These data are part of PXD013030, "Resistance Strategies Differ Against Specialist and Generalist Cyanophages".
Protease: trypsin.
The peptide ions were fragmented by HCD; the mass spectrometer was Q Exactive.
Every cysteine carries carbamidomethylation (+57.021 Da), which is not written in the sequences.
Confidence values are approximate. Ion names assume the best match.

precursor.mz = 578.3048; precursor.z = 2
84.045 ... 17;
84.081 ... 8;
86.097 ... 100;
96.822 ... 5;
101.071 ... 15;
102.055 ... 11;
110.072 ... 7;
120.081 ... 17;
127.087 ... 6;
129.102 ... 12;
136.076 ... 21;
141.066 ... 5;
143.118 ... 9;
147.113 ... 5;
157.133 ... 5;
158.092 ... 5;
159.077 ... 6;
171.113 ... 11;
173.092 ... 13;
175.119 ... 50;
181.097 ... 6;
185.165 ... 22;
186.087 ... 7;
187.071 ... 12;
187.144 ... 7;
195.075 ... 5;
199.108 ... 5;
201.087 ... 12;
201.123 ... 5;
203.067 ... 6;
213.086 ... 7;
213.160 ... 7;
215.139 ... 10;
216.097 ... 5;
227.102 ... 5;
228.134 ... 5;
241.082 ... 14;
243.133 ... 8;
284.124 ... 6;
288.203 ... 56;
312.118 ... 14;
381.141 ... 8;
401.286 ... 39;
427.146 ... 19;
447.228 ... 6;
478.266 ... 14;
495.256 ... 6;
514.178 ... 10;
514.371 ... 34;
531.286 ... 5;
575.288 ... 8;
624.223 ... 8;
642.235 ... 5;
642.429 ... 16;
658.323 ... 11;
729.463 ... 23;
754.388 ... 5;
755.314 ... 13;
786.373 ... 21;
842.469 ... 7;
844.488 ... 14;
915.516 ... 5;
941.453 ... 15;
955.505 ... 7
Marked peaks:
mz,ion
175.119,y1
288.203,y2
401.286,y3
514.371,y4
642.429,y5
729.463,y6
844.488,y7
241.082,b2
312.118,b3
427.146,b4
514.178,b5
642.235,b6
755.314,b7
158.092,y1-NH3
624.223,b6-H2O
84.045,a1
213.086,a2
284.124,a3
159.077,int(AD-CO)
173.092,int(EA-CO)
187.071,int(AD)
201.087,int(EA)
203.067,int(DS)
216.097,int(SQ)
86.097,L/I immonium
101.071,Q immonium
102.055,E immonium
Proposed peptide: (-17.03)-QEADSQLILR
Posterior probability: 0.99
Molecular formula: C49H82N14O18
Backbone bonds with an ion: 8 of 9